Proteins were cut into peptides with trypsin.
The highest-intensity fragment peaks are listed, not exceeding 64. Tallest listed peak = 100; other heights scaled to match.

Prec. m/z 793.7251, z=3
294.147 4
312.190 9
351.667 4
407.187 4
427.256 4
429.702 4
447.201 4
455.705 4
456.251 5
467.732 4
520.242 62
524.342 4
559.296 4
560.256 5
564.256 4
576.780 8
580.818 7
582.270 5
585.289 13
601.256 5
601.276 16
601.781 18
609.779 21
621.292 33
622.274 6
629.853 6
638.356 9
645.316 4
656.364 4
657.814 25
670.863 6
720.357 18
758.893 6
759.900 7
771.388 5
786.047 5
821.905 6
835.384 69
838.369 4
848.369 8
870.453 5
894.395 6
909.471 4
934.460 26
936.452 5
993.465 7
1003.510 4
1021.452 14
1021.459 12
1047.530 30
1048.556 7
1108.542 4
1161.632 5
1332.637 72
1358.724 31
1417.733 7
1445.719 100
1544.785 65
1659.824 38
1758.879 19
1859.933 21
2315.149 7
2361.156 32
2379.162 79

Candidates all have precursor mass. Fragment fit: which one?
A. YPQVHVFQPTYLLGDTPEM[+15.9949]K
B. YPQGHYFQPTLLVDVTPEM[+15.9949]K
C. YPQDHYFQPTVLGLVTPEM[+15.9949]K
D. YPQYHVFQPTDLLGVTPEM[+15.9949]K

B = YPQGHYFQPTLLVDVTPEM[+15.9949]K.

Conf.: 0.99
Peak identities: 294.15 [y2], 312.19 [internal PTL], 427.26 [internal LVDV], 447.20 [b7++], 467.73 [y8++], 520.24 [y4], 524.34 [internal PTLLV], 580.82 [y10++], 601.28 [b10-H2O++], 601.78 [b10-H2O++ M+1], 621.29 [y5], 656.36 [y6-CH4SO], 657.81 [b11-H2O++], 670.86 [y12-H2O++], 720.36 [y6], 771.39 [y7-CH4SO], 821.91 [b14-NH3++], 835.38 [y7], 870.45 [y8-CH4SO], 934.46 [y8], 1021.45 [b8], 1047.53 [y9], 1108.54 [y19++], 1332.64 [b11], 1358.72 [y12], 1417.73 [a12], 1445.72 [b12], 1544.79 [b13], 1659.82 [b14], 1758.88 [b15], 1859.93 [b16], 2379.16 [prec]